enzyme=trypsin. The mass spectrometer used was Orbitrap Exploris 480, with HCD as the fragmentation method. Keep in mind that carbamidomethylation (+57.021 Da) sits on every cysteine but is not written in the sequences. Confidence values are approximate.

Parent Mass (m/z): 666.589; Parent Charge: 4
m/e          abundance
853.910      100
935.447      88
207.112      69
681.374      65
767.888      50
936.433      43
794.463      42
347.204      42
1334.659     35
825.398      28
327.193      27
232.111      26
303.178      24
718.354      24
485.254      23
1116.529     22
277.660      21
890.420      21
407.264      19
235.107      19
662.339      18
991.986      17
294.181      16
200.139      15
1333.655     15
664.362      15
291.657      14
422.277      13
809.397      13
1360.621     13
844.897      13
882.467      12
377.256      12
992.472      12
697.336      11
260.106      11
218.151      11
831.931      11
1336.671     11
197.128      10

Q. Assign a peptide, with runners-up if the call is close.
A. CVKPPVIYGDVYRPEPMTVDTAR
Chance of being right: 0.99

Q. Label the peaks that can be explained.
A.
347.204  y3 +TAR
662.339  y6 +TVD
1116.529  y10
718.354  y12++ +YR
767.888  y13++ +V
825.398  y14++ +D
853.910  y15++ +G
935.447  y16++ +Y
991.986  y17++ +I
260.106  b2 +CV
485.254  b4 +KP
291.657  b5++ +P
681.374  b6 +V
794.463  b7 +I
844.897  y15-H2O++
232.111  a2
197.128  int(PV)
294.181  int(PPV)
407.264  int(PPVI)
422.277  int(VKPP)

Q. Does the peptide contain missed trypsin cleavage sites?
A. Zero.

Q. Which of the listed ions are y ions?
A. y3, y6, y10, y12, y13, y14, y15, y16 and y17.

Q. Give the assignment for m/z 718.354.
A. The identity of the m/z 718.354 peak is y12++: the last 12 residues (YRPEPMTVDTAR), charge 2+.

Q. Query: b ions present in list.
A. b2, b4, b5, b6 and b7.